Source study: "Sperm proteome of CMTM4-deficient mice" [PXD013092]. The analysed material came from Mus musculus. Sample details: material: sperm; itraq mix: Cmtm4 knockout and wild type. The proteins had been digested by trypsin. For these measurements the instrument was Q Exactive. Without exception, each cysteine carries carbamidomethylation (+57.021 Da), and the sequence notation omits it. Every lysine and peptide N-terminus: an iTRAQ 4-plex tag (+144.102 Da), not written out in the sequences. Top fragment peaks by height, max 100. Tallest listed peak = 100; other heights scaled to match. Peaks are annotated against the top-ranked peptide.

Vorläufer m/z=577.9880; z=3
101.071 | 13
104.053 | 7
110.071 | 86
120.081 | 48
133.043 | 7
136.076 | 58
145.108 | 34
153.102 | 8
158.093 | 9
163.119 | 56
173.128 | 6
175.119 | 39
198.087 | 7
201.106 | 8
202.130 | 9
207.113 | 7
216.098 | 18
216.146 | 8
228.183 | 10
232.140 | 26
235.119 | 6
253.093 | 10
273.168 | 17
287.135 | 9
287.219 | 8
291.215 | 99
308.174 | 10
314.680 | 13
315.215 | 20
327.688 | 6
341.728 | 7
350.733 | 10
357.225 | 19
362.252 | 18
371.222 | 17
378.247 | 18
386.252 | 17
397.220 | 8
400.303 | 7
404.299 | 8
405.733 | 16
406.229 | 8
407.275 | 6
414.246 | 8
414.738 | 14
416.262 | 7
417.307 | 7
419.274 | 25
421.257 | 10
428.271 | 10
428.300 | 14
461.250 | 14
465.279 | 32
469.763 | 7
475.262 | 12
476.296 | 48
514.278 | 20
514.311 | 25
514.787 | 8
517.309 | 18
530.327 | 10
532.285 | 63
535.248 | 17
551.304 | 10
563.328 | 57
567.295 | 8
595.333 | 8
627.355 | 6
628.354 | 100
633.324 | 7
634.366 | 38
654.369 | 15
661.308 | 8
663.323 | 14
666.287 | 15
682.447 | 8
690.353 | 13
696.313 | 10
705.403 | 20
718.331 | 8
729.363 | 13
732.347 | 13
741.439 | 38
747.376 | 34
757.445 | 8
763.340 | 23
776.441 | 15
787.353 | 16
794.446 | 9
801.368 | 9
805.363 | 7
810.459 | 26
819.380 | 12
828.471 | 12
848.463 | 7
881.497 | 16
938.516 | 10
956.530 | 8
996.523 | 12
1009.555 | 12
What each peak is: imm Q (101.071); intact tag (145.108); internal ASG-H2O (198.087); internal ASG (216.098); b1 (273.168); internal SQA (287.135); y1 (291.215); y2 (362.252); b2 (386.252); y3 (419.274); y4 (476.296); b3 (514.311); y5 (563.328); b4 (628.354); y6 (634.366); y7 (705.403); b5 (741.439); y8 (776.441); b6-H2O (810.459); b6 (828.471); b7-H2O (938.516); b7 (956.530); b8-H2O (1009.555)
Rank 1: QLQNISQAAASGGAK [very high]
Mods: only the fixed ones
Calculated mass: 1730.9519 Da
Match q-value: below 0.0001
Taxon: Mus musculus
Precursor neutral mass: 1730.942 Da
Order not shown by the fragments: none